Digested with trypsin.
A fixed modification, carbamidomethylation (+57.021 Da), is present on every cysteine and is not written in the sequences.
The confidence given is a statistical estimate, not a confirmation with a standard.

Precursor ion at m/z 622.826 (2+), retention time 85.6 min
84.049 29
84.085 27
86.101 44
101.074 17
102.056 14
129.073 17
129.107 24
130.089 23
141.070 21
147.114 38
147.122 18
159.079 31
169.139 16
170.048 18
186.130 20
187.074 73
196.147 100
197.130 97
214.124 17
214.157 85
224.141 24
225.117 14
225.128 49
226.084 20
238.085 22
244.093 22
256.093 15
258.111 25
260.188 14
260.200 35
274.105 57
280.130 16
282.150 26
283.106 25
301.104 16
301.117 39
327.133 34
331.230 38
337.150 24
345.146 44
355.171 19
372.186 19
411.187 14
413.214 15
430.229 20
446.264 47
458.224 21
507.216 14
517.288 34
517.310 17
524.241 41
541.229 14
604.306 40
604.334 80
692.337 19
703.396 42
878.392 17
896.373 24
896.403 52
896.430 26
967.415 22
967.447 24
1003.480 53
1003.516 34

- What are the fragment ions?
  a1 (101.074), E immonium (102.056), y1-NH3 (130.089), y1 (147.114), a2 (214.157), b2-H2O (224.141), b2-NH3 (225.128), int(SAD-H2O) (256.093), int(ADA) (258.111), y2 (260.200), int(SAD) (274.105), b3-NH3 (282.150), int(GEN-H2O) (283.106), int(GEN) (301.117), y3 (331.230), b4-NH3 (411.187), y4 (446.264), y5 (517.288), b5-H2O (524.241), y6 (604.334), y7 (703.396), b9-H2O (896.403), b10-H2O (967.447), y10 (1003.516)

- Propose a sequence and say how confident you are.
  QLGENVSADALK
Confidence: 0.99